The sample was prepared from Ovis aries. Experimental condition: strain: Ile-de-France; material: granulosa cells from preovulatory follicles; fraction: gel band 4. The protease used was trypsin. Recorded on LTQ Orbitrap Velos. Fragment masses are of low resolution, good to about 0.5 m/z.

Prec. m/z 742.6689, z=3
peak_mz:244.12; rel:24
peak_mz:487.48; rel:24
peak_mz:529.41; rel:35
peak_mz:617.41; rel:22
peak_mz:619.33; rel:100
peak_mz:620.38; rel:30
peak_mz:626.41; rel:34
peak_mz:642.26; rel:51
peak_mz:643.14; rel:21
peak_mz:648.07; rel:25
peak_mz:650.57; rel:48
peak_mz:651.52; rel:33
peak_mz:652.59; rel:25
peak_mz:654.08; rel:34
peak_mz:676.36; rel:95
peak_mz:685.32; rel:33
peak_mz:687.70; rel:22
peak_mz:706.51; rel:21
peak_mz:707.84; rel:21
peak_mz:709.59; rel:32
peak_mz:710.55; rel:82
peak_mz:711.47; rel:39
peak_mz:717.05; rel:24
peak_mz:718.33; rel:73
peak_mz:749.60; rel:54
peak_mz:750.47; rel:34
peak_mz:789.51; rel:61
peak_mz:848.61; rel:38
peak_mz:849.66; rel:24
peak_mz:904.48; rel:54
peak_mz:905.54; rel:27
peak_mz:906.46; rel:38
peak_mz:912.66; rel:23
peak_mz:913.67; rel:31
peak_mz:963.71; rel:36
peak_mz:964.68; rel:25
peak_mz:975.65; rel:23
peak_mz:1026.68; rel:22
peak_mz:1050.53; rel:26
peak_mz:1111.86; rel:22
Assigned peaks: 244.12 -> y2, 619.33 -> y5, 718.33 -> y6, 789.51 -> y7, 904.48 -> y8, 975.65 -> y9, 1050.53 -> b8, 626.41 -> b10++, 617.41 -> b10-H2O++, 620.38 -> y5 M+1, 905.54 -> y8 M+1
Hits:
1. (+57.02)-FFEHFGDLSNADAVM(+15.99)NNPK (20%)
2. FFEH(+57.02)FGDLSNADAVM(+15.99)NNPK (10%)
3. FFEHFGD(+57.02)LSNADAVM(+15.99)NNPK (5%)
Too few site-determining ions to place the modification firmly.
Precursor neutral mass: 2224.985 Da